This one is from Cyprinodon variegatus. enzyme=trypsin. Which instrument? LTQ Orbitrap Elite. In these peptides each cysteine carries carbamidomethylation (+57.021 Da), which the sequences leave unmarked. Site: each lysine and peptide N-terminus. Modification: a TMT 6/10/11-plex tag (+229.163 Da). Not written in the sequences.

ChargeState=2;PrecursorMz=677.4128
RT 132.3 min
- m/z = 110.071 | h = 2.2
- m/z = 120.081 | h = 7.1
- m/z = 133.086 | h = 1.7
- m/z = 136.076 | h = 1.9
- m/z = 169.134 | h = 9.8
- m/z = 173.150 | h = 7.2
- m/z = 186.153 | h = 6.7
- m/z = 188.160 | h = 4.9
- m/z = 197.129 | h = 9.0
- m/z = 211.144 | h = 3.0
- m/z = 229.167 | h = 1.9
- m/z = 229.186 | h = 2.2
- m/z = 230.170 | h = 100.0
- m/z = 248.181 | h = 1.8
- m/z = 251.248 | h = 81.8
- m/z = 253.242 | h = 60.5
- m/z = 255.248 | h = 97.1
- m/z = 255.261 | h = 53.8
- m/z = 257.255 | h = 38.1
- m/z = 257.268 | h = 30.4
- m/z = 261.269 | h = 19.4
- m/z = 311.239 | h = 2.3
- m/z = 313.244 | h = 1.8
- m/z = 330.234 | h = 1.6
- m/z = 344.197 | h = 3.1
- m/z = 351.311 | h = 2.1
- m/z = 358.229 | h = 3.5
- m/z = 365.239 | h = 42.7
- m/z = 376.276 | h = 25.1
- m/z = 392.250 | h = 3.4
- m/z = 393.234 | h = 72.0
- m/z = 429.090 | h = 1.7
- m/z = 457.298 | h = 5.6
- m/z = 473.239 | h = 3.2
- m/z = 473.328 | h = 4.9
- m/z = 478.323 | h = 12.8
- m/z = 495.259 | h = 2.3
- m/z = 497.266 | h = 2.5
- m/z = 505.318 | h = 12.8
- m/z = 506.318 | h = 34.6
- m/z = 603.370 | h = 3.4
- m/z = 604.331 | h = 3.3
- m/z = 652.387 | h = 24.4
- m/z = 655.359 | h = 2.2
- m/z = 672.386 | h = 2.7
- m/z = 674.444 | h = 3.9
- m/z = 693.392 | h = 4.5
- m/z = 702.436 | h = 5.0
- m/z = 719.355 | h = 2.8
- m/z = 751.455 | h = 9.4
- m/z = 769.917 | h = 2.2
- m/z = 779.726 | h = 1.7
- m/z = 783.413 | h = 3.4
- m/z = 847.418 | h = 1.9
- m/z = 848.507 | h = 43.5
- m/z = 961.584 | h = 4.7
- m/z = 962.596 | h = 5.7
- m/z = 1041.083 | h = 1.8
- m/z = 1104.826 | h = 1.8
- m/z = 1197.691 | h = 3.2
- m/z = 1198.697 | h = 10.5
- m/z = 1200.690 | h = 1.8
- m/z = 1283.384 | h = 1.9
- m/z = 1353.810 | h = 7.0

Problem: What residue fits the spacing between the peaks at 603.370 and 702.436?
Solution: The observed gap, 99.066, agrees with the residue mass of valine (V), 99.068.

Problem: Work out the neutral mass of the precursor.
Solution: Multiplying (m/z − 1.00728) by 2 gives a neutral mass of 1352.811 Da.

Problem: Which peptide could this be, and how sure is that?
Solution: YLPVFEK (99%)

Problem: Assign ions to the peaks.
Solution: 230.17 cleaved tag | 393.23 b_1 | 848.51 y_5 | 365.24 a_1 | 506.32 b_2 | 376.28 y_1 | 652.39 y_3 | 505.32 y_2 | 478.32 a_2 | 751.46 y_4 | 120.08 immonium F | 1353.81 p | 702.44 b_4 | 961.58 y_6 | 674.44 a_4 | 603.37 b_3 | 473.24 internal PVFE | 344.20 internal PVF | 136.08 immonium Y

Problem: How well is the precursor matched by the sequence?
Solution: The m/z calculates to 677.4128, so the error is +0.1 ppm.

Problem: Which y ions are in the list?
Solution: y1, y2, y3, y4, y5 and y6.

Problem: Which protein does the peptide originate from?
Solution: Glutathione S-transferase (A0A3Q2GP25), residues 130 to 136.